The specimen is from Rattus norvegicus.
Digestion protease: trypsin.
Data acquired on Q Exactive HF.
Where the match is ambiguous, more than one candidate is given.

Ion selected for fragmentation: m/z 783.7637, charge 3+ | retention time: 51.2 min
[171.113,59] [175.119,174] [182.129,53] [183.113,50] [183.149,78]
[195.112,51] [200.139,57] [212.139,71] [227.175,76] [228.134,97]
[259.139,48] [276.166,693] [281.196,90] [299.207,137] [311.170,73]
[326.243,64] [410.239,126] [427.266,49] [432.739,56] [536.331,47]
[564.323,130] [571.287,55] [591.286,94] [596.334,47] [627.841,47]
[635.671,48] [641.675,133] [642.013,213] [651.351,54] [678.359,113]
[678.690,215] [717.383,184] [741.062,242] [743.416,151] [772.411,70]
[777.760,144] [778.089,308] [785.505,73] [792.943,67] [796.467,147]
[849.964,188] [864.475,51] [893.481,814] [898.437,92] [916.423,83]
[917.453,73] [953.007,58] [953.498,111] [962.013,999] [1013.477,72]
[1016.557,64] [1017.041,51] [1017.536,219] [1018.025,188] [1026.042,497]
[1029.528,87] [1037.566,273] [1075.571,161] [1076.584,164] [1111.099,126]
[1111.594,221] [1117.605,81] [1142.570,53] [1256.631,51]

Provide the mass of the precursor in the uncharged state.
The m/z less the proton mass (1.00728), all multiplied by 3, is 2348.269 Da.

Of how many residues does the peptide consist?
The peptide has 20 residues.

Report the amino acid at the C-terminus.
R (arginine).

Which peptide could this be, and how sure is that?
  KAVQHSNVVINLIGREWETR (prob. 0.99)

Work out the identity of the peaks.
AV internal at 171.11; y1 at 175.12; b2-H2O at 182.13; b2-NH3 at 183.11; b2 at 200.14; LI internal at 227.18; VQ internal at 228.13; y2-NH3 at 259.14; y2 at 276.17; b3-H2O at 281.20; b3 at 299.21; b4-NH3 at 410.24; b4 at 427.27; b8^2 at 432.74; a5 at 536.33; b5 at 564.32; y4 at 591.29; b6 at 651.35; y18^3 at 717.38; y19^3 at 741.06; y12^2 at 743.42; precursor-H2O^3 at 777.76; precursor-NH3^3 at 778.09; y13^2 at 792.94; y14^2 at 849.96; b8 at 864.48; y15^2 at 893.48; y7-NH3 at 916.42; y16-H2O^2 at 953.01; y16-NH3^2 at 953.50; y16^2 at 962.01; y17-H2O^2 at 1017.04; y17-NH3^2 at 1017.54; y17^2 at 1026.04; b18^2 at 1037.57; y18^2 at 1075.57; y19^2 at 1111.10; y19^2 13C at 1111.59; y10-NH3 at 1256.63